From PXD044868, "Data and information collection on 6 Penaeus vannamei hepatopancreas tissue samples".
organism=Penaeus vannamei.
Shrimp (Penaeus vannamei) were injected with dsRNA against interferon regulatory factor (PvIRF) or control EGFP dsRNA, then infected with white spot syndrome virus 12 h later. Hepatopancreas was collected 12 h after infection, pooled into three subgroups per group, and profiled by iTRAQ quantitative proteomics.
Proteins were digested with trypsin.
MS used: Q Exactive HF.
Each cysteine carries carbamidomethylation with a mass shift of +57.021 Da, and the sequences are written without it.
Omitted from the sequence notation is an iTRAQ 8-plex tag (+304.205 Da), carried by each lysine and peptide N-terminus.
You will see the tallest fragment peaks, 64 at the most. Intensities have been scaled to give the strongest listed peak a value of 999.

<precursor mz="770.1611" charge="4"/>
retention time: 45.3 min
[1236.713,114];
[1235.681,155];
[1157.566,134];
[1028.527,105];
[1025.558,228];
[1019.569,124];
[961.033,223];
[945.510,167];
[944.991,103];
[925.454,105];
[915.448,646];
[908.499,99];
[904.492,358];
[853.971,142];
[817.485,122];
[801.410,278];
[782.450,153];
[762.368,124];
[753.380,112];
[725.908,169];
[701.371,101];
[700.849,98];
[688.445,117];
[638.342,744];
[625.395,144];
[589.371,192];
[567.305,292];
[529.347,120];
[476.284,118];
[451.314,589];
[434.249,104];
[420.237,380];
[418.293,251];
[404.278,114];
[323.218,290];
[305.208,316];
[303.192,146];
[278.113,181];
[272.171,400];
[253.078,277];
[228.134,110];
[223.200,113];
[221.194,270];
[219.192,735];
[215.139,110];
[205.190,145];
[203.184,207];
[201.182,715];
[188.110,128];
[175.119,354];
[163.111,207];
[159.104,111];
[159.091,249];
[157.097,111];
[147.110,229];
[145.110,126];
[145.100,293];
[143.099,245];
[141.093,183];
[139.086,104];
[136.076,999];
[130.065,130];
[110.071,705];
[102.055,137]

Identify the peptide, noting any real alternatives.
1. DFAYNIEITNNNDKEVLTTVR (99%)

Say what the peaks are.
y1 +R at 175.12; y4 +TTV at 476.28; y5 +L at 589.37; y6 +V at 688.45; y7 +E at 817.49; y8++ +K at 625.40; y12++ at 853.97; y13++ +T at 904.49; y14++ +I at 961.03; y15++ +E at 1025.56; b1 +D at 420.24; b2 +F at 567.31; b3 +A at 638.34; b4 +Y at 801.41; b5 +N at 915.45; b6 +I at 1028.53; b7 +E at 1157.57; imm(E) at 102.06; imm(Y) at 136.08